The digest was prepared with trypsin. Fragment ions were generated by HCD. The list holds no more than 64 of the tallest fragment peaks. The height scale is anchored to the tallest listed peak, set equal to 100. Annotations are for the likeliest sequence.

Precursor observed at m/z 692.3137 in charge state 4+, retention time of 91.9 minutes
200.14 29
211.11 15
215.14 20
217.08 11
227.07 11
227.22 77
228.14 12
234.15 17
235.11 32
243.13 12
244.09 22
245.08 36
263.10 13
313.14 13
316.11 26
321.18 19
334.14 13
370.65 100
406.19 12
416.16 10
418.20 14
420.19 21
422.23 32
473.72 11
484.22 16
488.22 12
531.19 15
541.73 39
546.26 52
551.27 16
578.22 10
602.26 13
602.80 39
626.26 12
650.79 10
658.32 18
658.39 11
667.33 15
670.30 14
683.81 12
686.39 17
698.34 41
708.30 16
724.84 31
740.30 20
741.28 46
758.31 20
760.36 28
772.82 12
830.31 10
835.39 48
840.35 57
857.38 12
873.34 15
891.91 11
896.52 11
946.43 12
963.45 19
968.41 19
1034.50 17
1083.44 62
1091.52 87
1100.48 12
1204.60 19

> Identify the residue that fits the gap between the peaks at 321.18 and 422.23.
Measured gap 101.05 versus residue mass 101.05: a match to threonine (T).

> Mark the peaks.
234.15 y2 +SK
321.18 y3 +S
422.23 y4 +T
551.27 y5 +E
698.34 y6 +F
835.39 y7 +H
418.20 y7^2
963.45 y8 +Q
1034.50 y9 +A
1091.52 y10 +G
546.26 y10^2
1204.60 y11 +I
602.80 y11^2
667.33 y12^2 +E
724.84 y13^2 +D
760.36 y14^2 +A
228.14 b2 +QV
758.31 b6
857.38 b7 +V
1100.48 b9 +QD
946.43 y8-NH3
473.72 y8-NH3^2
658.32 y12-H2O^2
211.11 b2-NH3
488.22 b4-H2O
626.26 b5-NH3
313.14 b5-H2O^2
740.30 b6-H2O
741.28 b6-NH3
370.65 b6-H2O^2
840.35 b7-NH3
420.19 b7-H2O^2
968.41 b8-NH3
484.22 b8-H2O^2
1083.44 b9-NH3
541.73 b9-H2O^2
650.79 b11-H2O^2
708.30 b12-H2O^2
772.82 b13-H2O^2
200.14 a2
215.14 int(EI-CO)
217.08 int(DE-CO)
227.07 int(DE-H2O)
235.11 int(DF-CO)
243.13 int(EI)
244.09 int(QD)
245.08 int(DE)
263.10 int(DF)
316.11 int(ADE)
334.14 int(DFA)
416.16 int(DYH)
531.19 int(DYHD)

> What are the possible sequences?
QVDYHDVQDFADEIGAQHFETSSK (prob. 0.99)

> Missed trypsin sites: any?
Zero.

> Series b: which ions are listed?
b2, b6, b7 and b9.

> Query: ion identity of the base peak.
That's b6-H2O^2 at m/z 370.65, in other words the first 6 residues (QVDYHD), charge 2+ after loss of water.

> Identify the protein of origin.
Ras-related protein Rab-24 (rab24, Q4KME1), residues 133 to 156.